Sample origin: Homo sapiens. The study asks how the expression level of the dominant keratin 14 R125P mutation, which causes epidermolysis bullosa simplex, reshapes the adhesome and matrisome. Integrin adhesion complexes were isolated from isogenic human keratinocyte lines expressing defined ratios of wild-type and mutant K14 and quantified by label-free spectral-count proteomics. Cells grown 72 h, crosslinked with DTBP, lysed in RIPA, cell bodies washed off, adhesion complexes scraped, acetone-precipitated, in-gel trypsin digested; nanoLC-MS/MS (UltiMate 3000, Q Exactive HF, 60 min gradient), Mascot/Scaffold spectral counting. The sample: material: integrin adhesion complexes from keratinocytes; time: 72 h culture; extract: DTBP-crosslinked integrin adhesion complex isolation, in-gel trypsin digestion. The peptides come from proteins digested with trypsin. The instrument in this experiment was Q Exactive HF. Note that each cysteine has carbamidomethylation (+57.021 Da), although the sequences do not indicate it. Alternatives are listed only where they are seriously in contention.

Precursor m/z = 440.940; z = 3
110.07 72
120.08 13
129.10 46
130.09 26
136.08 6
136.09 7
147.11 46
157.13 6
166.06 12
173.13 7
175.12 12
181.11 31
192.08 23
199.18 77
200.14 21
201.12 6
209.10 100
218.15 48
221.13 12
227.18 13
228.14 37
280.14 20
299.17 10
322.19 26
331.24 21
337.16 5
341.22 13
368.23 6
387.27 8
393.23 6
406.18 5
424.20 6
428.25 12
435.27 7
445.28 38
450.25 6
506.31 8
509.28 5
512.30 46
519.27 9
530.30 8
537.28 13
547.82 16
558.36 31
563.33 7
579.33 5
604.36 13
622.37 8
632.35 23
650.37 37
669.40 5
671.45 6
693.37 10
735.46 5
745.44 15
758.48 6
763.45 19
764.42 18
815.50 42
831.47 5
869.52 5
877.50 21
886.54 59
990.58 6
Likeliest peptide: LIAHAGSLLNLAK (confidence 99%)
PTMs: none
Chemical formula: C60H105N17O16
Cleavages seen: 12 of 12
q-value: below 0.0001
Observed mass: 1319.798 Da
Explained peaks:
110.07 72 immonium H
120.08 13 n/a
129.10 46 y1-H2O
130.09 26 y1-NH3
136.08 6 n/a
136.09 7 n/a
147.11 46 y1
157.13 6 n/a
166.06 12 n/a
173.13 7 n/a
175.12 12 n/a
181.11 31 internal AH-CO
192.08 23 n/a
199.18 77 a2
200.14 21 y2-H2O
201.12 6 y2-NH3
209.10 100 internal AH
218.15 48 y2
221.13 12 n/a
227.18 13 b2
228.14 37 internal LN
280.14 20 internal AHA
299.17 10 internal NLA
322.19 26 internal IAH
331.24 21 y3
337.16 5 internal AHAG
341.22 13 internal LLN
368.23 6 n/a
387.27 8 n/a
393.23 6 internal IAHA
406.18 5 n/a
424.20 6 n/a
428.25 12 y4-NH3
435.27 7 b4
445.28 38 y4
450.25 6 n/a
506.31 8 b5
509.28 5 n/a
512.30 46 y10^2+
519.27 9 n/a
530.30 8 n/a
537.28 13 n/a
547.82 16 y11^2+
558.36 31 y5
563.33 7 b6
579.33 5 n/a
604.36 13 y12^2+
622.37 8 a7
632.35 23 b7-H2O
650.37 37 b7
669.40 5 n/a
671.45 6 y6
693.37 10 n/a
735.46 5 a8
745.44 15 b8-H2O
758.48 6 y7
763.45 19 b8
764.42 18 n/a
815.50 42 y8
831.47 5 n/a
869.52 5 n/a
877.50 21 n/a
886.54 59 y9
990.58 6 b10